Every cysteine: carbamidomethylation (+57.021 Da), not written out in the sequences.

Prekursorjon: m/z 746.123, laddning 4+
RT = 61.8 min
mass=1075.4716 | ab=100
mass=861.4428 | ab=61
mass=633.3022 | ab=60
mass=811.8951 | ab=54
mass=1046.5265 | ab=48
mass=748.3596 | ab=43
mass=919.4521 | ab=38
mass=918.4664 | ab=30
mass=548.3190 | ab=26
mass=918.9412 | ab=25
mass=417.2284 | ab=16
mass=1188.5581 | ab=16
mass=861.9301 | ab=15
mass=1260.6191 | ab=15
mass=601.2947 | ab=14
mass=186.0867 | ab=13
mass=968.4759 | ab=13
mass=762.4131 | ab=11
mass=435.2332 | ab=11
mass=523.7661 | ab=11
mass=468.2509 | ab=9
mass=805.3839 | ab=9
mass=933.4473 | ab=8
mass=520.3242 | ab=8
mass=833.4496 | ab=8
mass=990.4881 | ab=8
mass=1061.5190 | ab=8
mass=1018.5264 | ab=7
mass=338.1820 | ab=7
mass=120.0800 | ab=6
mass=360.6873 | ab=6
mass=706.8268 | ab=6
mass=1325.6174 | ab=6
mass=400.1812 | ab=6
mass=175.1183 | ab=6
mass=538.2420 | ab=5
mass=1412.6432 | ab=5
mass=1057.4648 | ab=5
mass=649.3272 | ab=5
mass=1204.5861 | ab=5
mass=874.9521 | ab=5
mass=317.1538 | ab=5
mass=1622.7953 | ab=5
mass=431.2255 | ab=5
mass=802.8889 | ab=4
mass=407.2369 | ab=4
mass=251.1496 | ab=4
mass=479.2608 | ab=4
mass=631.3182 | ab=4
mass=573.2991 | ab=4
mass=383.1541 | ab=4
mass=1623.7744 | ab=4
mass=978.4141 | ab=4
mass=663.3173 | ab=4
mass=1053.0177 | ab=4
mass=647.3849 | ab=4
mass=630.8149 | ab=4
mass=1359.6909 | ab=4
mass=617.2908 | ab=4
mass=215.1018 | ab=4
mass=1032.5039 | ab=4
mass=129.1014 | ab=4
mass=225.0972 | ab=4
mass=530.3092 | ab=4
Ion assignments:
* 120.0800 = imm(F)
* 175.1183 = y1
* 186.0867 = GQ internal
* 215.1018 = VD internal
* 225.0972 = SH internal
* 251.1496 = HL internal
* 317.1538 = y5 2+
* 338.1820 = LSH internal
* 400.1812 = GQVD internal
* 431.2255 = b7 2+
* 435.2332 = PLSH internal
* 468.2509 = b4-H2O
* 523.7661 = b9 2+
* 538.2420 = y9 2+
* 548.3190 = PLSHL internal
* 573.2991 = b10 2+
* 601.2947 = b5
* 630.8149 = b11 2+
* 631.3182 = b11 2+ isotope
* 633.3022 = y5
* 663.3173 = y11 2+
* 706.8268 = y12 2+
* 748.3596 = b6
* 802.8889 = y14-H2O 2+
* 811.8951 = y14 2+
* 833.4496 = a7
* 861.4428 = b7
* 918.4664 = b8
* 918.9412 = y16 2+
* 968.4759 = y17 2+
* 978.4141 = y8
* 1018.5264 = a9
* 1032.5039 = y18 2+
* 1046.5265 = b9
* 1057.4648 = y9-H2O
* 1075.4716 = y9
* 1188.5581 = y10
* 1260.6191 = b11
* 1325.6174 = y11
* 1359.6909 = b12
* 1412.6432 = y12
* 1622.7953 = y14
Matches:
#1 LTRDDFLGQVDVPLSHLPTEDPTMER (prob. 99%)
Mods: none; Chemical formula: C129H205N35O44S; Share of listed intensity explained: 79%; Backbone bonds with an ion: 15 of 25; Organism: Homo sapiens; Neutral mass: 2980.463 Da

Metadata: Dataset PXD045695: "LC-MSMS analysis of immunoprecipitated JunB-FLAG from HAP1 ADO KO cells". Organism of origin: Homo sapiens. Recorded for this sample: strain: HAP1; material: cells; genotype: ADO knockout, transfected with JUNB-FLAG plasmid; health: chronic myelogenous leukemia derived cell line; treatment: non-targeting control siRNA; dose: 25 nM siRNA; medium: IMDM; extract: JUNB-FLAG immunoprecipitation (Flag-Trap), Arg-C digest. The mass spectrometer used was Orbitrap Eclipse, with HCD as the fragmentation method.